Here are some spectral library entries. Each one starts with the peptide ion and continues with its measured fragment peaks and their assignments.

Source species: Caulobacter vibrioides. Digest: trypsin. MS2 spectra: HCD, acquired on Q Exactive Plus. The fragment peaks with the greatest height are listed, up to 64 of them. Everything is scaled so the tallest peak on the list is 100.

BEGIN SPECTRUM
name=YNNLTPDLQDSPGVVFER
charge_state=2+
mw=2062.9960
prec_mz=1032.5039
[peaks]
175.119 : 13 "y1+"
187.108 : 5
200.140 : 2 "NL-CO internal"
202.082 : 2
213.086 : 2 "PD internal"
215.103 : 7
215.140 : 3 "LT internal"
228.134 : 8 "NL internal"
229.093 : 7 "NN internal"
244.091 : 2 "QD internal"
261.087 : 3 "b2-NH3+"
278.113 : 36 "b2+"
283.139 : 8
304.163 : 2 "y2+"
311.170 : 3 "NLT-H2O internal"
314.098 : 3
329.182 : 3 "NLT internal"
331.124 : 6 "QDS internal"
342.179 : 3 "NNL internal"
354.213 : 2
375.129 : 4 "b3-NH3+"
382.207 : 8
392.157 : 31 "b3+"
408.186 : 3
425.213 : 3
451.228 : 12 "y3+"
460.215 : 2
477.245 : 7 "a4+"
505.240 : 8 "b4+"
521.084 : 12
544.241 : 3
545.220 : 8
550.297 : 9 "y4+"
554.221 : 3
561.271 : 3
569.255 : 3 "PDLQD internal"
571.249 : 7
572.242 : 2
588.280 : 6 "b5-H2O+"
589.270 : 7 "b5-NH3+"
606.292 : 11 "b5+"
729.867 : 3 "y13++"
730.363 : 3 "y13++ M+1"
803.438 : 18 "y7+"
863.425 : 35
890.475 : 37 "y8+"
926.416 : 2
1005.489 : 10 "y9+"
1015.497 : 2
1026.488 : 26
1030.495 : 2
1133.549 : 10 "y10+"
1139.574 : 23
1238.636 : 7
1246.641 : 14 "y11+"
1352.687 : 6
1361.678 : 5 "y12+"
1421.707 : 10
1440.714 : 3 "y13-H2O+"
1441.681 : 2 "y13-NH3+"
1458.723 : 100 "y13+"
1520.771 : 28
1559.774 : 20 "y14+"
1672.854 : 2 "y15+"
END SPECTRUM
Posterior probability: 99%

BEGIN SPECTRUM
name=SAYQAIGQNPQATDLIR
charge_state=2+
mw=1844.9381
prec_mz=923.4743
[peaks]
136.076 : 36 "imm(Y)"
136.086 : 1
155.082 : 3
159.077 : 2 "b2+"
175.119 : 13 "y1+"
181.097 : 5
200.104 : 7 "QA internal"
235.107 : 2 "AY internal"
258.145 : 5
277.118 : 2
288.203 : 5 "y2+"
292.129 : 31 "YQ internal"
304.128 : 2 "b3-H2O+"
313.187 : 5 "QAI internal"
315.166 : 4
322.140 : 10 "b3+"
323.138 : 4
339.166 : 5
340.163 : 4 "QNP internal"
341.145 : 6
358.173 : 2
363.167 : 13 "AYQ internal"
365.182 : 4
401.287 : 14 "y3+"
432.187 : 4 "b4-H2O+"
434.205 : 2 "AYQA internal"
436.219 : 2
450.197 : 9 "b4+"
457.256 : 2 "y8++"
462.195 : 1
476.216 : 5
486.198 : 4
493.241 : 5 "a5+"
503.221 : 10 "b5-H2O+"
504.211 : 9 "b5-NH3+"
516.313 : 6 "y4+"
521.236 : 30 "b5+"
535.064 : 2
553.071 : 4
569.340 : 2
589.299 : 2
617.369 : 8
634.320 : 8 "b6+"
682.422 : 4
688.402 : 8 "y6+"
816.457 : 3 "y7+"
845.487 : 2
913.508 : 55 "y8+"
913.687 : 2
1010.521 : 3 "y9-NH3+"
1027.551 : 26 "y9+"
1030.563 : 2
1138.586 : 4 "y10-NH3+"
1155.610 : 12 "y10+"
1158.619 : 4
1195.621 : 7
1212.632 : 100 "y11+"
1215.641 : 2
1308.694 : 2 "y12-NH3+"
1325.717 : 35 "y12+"
1379.726 : 2 "y13-NH3+"
1396.754 : 28 "y13+"
1472.792 : 5
1524.813 : 3 "y14+"
END SPECTRUM
Posterior probability: 99%

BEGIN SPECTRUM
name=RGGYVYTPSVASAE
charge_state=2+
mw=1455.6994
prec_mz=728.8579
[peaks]
130.050 : 10 "y1-H2O+"
131.082 : 20 "AS-CO internal"
136.076 : 14 "imm(Y)"
141.066 : 5 "AS-H2O internal"
148.060 : 78 "y1+"
157.097 : 5 "PS-CO internal"
159.076 : 27 "AS internal"
167.081 : 28 "PS-H2O internal"
171.113 : 2 "VA internal"
185.092 : 15 "PS internal"
201.088 : 7 "y2-H2O+"
212.103 : 15
219.097 : 59 "y2+"
238.155 : 6
240.134 : 10 "SVA-H2O internal"
256.165 : 7
258.145 : 2 "SVA internal"
266.150 : 26 "PSV-H2O internal"
268.128 : 7
284.160 : 12 "PSV internal"
288.117 : 2 "y3-H2O+"
306.129 : 18 "y3+"
355.197 : 12 "PSVA internal"
359.154 : 6 "y4-H2O+"
377.165 : 8 "y4+"
385.206 : 4 "TPSV internal"
390.193 : 8 "b7-H2O++"
399.200 : 25 "b7++"
406.210 : 6
424.220 : 11
434.213 : 2 "b4+"
438.721 : 6 "b8-H2O++"
442.229 : 6 "PSVAS internal"
473.230 : 13
482.238 : 29 "b9-H2O++"
491.243 : 10 "b9++"
495.256 : 2
505.284 : 7 "a5+"
513.265 : 2 "PSVASA internal"
517.774 : 6
522.764 : 4
531.772 : 18 "b10-H2O++"
533.283 : 16 "b5+"
567.287 : 4 "b11-H2O++"
576.293 : 4 "b11++"
601.801 : 4
660.319 : 11 "y7+"
668.351 : 6 "a6+"
696.345 : 32 "b6+"
753.367 : 11
769.398 : 19 "a7+"
779.383 : 18 "b7-H2O+"
797.393 : 100 "b7+"
953.477 : 5 "a9+"
963.468 : 42 "b9-H2O+"
981.476 : 40 "b9+"
1052.550 : 32 "a10+"
1080.549 : 25 "b10+"
1123.592 : 25 "a11+"
1151.584 : 33 "b11+"
1210.625 : 10 "a12+"
1211.613 : 6
1220.612 : 8 "b12-H2O+"
1238.610 : 18 "b12+"
END SPECTRUM
Posterior probability: 99%

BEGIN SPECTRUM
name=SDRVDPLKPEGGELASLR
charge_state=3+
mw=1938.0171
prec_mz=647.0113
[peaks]
136.075 : 5
147.113 : 11
169.133 : 22
175.119 : 20 "y1+"
182.129 : 13
183.113 : 16
183.149 : 4 "PL-CO internal"
184.072 : 14
186.124 : 5
197.129 : 23
199.107 : 27 "PE-CO internal"
199.181 : 12
200.139 : 19
204.134 : 11
210.123 : 5
211.144 : 6 "PL internal"
212.066 : 16
227.103 : 24 "PE internal"
228.135 : 6
228.432 : 5
229.093 : 26
282.145 : 4
284.123 : 5 "PEG internal"
309.119 : 11
310.213 : 7
326.145 : 12
339.240 : 5 "PLK internal"
343.234 : 20
408.187 : 14
425.213 : 6
439.266 : 6
446.272 : 5 "y4+"
457.276 : 57
504.776 : 5 "b9++"
514.771 : 72 "y10++"
515.768 : 4
521.271 : 10
533.317 : 18
559.354 : 11 "y5+"
573.261 : 97 "b5+"
578.820 : 15 "y11++"
598.313 : 5
638.341 : 18
643.342 : 38
670.315 : 6 "b6+"
683.890 : 12 "y13++"
696.374 : 6
745.417 : 6 "y7+"
755.403 : 28 "a7+"
756.420 : 39
763.432 : 11
783.399 : 64 "b7+"
800.426 : 13
802.440 : 64 "y8+"
853.477 : 5
864.486 : 20
869.511 : 43
911.496 : 55 "b8+"
931.481 : 35 "y9+"
968.569 : 6
995.528 : 5
1028.536 : 100 "y10+"
1065.623 : 26
1066.568 : 20
END SPECTRUM
Posterior probability: 99%

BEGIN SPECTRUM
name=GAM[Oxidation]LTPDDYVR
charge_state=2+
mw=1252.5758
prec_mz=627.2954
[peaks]
87.056 : 3
101.071 : 4 "a2+"
104.053 : 7 "imm(M)"
120.048 : 22
129.066 : 6 "b2+"
129.102 : 2
136.076 : 21 "imm(Y)"
148.043 : 8
150.058 : 3
169.134 : 3
175.119 : 15 "y1+"
184.107 : 2
193.097 : 2
197.128 : 4 "LT-H2O internal"
200.103 : 6
212.103 : 7 "b3-CH4SO+"
215.139 : 5 "LT internal"
219.079 : 3 "AM[Oxidation] internal"
230.114 : 2
233.131 : 11 "M[Oxidation]L-CO internal"
247.075 : 5
261.126 : 12 "M[Oxidation]L internal"
264.101 : 4
276.101 : 46 "b3+"
298.176 : 4
328.113 : 3 "PDD internal"
332.126 : 7
359.138 : 6
361.192 : 4 "a4+"
362.175 : 6 "M[Oxidation]LT internal"
377.148 : 8
382.682 : 3 "y6++"
389.187 : 4 "b4+"
398.240 : 3
408.224 : 2
424.202 : 2 "y7-H2O++"
426.234 : 13 "b5-CH4SO+"
437.250 : 17 "y3+"
445.212 : 3
462.237 : 6 "a5+"
472.225 : 3 "b5-H2O+"
490.231 : 7 "b5+"
491.176 : 3 "PDDY internal"
552.276 : 21 "y4+"
554.259 : 2 "y9-H2O++"
586.789 : 2
595.297 : 3 "p-CH4SO++"
667.303 : 3 "y5+"
670.351 : 5
701.390 : 3
741.382 : 3
747.339 : 3
764.356 : 100 "y6+"
800.447 : 3
810.409 : 4
821.380 : 8
828.415 : 8
865.404 : 38 "y7+"
942.528 : 3
960.476 : 5 "y8-H2O+"
963.494 : 6
978.487 : 28 "y8+"
991.483 : 4
1106.517 : 5
END SPECTRUM
Posterior probability: 99%